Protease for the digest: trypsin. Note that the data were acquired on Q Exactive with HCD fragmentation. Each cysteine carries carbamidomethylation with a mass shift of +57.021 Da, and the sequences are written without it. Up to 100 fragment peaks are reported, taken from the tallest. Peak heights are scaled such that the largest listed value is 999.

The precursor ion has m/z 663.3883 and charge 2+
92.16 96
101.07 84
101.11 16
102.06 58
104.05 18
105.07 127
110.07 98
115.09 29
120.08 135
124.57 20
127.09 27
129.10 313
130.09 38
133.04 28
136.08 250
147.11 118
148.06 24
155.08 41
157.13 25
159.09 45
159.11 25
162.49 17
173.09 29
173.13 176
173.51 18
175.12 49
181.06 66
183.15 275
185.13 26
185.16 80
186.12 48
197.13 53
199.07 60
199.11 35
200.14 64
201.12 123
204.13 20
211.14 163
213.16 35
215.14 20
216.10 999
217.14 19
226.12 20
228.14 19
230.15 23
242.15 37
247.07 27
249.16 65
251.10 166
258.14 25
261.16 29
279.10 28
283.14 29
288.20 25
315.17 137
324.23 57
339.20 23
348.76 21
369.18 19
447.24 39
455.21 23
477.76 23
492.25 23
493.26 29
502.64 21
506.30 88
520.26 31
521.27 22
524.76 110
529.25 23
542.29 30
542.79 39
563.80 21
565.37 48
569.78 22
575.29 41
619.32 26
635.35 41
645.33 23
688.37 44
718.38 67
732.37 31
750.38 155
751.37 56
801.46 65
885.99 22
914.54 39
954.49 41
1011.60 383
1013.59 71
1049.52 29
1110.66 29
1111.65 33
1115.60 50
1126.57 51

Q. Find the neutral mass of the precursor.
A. 1324.762 Da, calculated as (m/z − 1.00728) × 2.

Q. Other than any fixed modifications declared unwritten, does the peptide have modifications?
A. No reportable modification.

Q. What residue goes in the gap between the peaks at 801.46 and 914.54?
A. With a residue mass of 113.08, leucine or isoleucine (L/I) matches the gap of 113.08.

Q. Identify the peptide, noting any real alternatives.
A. SQVPIILQWNK
Confidence: very high
Alternative assignments: n/a

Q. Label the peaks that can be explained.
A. 216.10 b2 | 1011.60 y8 | 129.10 y1-H2O | 315.17 b3 | 147.11 y1 | 506.30 y8 2+ | 101.07 imm Q | 801.46 y6 | 199.07 b2-NH3 | 324.23 internal PII | 565.37 internal PIILQ | 159.09 imm W | 688.37 y5 | 575.29 y4 | 447.24 y3 | 914.54 y7 | 130.09 y1-NH3 | 1110.66 y9 | 261.16 y2 | 101.11 imm K

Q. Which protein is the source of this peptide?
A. Leucine-rich repeat LGI family member 2 (Lgi2, Q8K4Z0), residues 398 to 408.

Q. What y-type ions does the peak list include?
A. y1, y2, y3, y4, y5, y6, y7, y8 and y9.

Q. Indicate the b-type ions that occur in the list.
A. b2 and b3.